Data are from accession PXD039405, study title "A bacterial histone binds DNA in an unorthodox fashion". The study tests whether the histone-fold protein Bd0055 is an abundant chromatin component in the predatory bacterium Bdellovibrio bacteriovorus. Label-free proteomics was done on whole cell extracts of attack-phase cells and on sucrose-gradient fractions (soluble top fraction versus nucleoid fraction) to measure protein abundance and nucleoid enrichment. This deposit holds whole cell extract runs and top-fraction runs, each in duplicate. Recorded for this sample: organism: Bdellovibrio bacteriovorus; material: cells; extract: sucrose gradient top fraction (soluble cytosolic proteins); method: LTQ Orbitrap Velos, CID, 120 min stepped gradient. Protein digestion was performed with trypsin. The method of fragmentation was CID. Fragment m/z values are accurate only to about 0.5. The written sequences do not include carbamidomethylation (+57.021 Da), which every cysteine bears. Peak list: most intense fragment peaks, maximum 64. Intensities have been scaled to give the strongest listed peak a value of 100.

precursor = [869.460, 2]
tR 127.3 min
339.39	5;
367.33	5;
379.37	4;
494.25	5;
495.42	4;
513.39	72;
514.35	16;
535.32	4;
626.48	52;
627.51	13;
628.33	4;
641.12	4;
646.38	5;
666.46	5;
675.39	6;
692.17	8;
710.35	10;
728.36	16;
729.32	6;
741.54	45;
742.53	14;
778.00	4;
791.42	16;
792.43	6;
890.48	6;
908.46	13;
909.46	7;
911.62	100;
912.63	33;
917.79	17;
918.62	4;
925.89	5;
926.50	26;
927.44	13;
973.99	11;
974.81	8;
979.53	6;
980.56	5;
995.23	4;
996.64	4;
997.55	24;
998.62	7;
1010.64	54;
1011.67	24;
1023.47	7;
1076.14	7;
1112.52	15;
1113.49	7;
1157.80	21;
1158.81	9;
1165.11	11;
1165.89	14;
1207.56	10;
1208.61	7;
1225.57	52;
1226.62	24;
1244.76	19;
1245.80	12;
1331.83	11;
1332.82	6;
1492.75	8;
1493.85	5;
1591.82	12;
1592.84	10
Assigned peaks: 513.39 = y5; 626.48 = y6; 741.54 = y7; 911.62 = y9; 1010.64 = y10; 1157.80 = y11; 1244.76 = y12; 1331.83 = y13; 666.46 = y13++; 494.25 = b5; 728.36 = b7; 926.50 = b9; 997.55 = b10; 1112.52 = b11; 1225.57 = b12; 1492.75 = b15; 1591.82 = b16; 710.35 = b7-H2O; 908.46 = b9-H2O; 979.53 = b10-H2O; 1207.56 = b12-H2O; 514.35 = y5 isotope; 627.51 = y6 isotope; 729.32 = b7 isotope; 742.53 = y7 isotope; 912.63 = y9 isotope; 927.44 = b9 isotope; 998.62 = b10 isotope; 1011.67 = y10 isotope; 1113.49 = b11 isotope; 1158.81 = y11 isotope; 1226.62 = b12 isotope; 1245.80 = y12 isotope; 1332.82 = y13 isotope; 1493.85 = b15 isotope
Sequence: AGDYSSFVVADIPGLVK
Match probability: 0.99
Modified residues: none; Monoisotopic mass: 1736.8985 Da; Explained intensity: 79%; Cleavages seen: 11 of 16; Taxon: Bdellovibrio bacteriovorus; Residues whose order the peaks leave open: A1-Y4, P13-L15